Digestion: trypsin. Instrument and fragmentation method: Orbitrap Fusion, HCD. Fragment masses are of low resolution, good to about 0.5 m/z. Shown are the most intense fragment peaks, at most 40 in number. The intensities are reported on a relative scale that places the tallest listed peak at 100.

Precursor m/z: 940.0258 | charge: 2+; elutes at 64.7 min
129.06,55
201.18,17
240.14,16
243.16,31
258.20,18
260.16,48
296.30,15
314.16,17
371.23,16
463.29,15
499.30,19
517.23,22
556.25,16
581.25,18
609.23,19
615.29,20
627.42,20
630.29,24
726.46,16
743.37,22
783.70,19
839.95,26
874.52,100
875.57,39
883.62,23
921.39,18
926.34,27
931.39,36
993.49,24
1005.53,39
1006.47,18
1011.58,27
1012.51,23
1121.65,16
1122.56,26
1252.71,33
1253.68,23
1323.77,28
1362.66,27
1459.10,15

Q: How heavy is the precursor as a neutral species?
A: 1878.037 Da, found by subtracting 1.00728 from the m/z and multiplying the difference by 2.

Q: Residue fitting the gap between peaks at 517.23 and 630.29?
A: The gap is 113.06, which matches leucine or isoleucine (L/I), residue mass 113.08.

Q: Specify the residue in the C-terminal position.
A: Leucine or isoleucine, symbol L/I.

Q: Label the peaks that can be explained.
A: [(260.16, "y2 +KI"), (517.23, "y4 +QE"), (630.29, "y5 +I"), (874.52, "y7 +PF"), (1011.58, "y8 +H"), (1252.71, "y10 +LQ"), (1323.77, "y11 +A"), (726.46, "y12²⁺ +Q"), (783.70, "y13²⁺ +N"), (839.95, "y14²⁺ +I"), (883.62, "y15²⁺ +S"), (201.18, "b2 +IS"), (314.16, "b3 +I"), (556.25, "b5 +NQ"), (627.42, "b6 +A"), (1005.53, "b9 +LQH"), (1362.66, "b12 +PFI"), (243.16, "y2-NH3"), (371.23, "y3-H2O"), (499.30, "y4-H2O"), (993.49, "y8-H2O"), (1121.65, "y9-H2O"), (1122.56, "y9-NH3"), (296.30, "b3-H2O"), (609.23, "b6-H2O"), (931.39, "p-H2O²⁺"), (875.57, "y7 M+1"), (1006.47, "b9 M+1"), (1253.68, "y10 M+1")]

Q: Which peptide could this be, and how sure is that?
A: ISINQALQHPFIQEKI, 99%

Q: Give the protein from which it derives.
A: Serine/threonine-protein kinase PRP4 homolog (prp4k.S, Q5XGS7), residues 976 to 991 (other genes whose proteins hold it: 2).

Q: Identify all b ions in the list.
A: b2, b3, b5, b6, b9 and b12.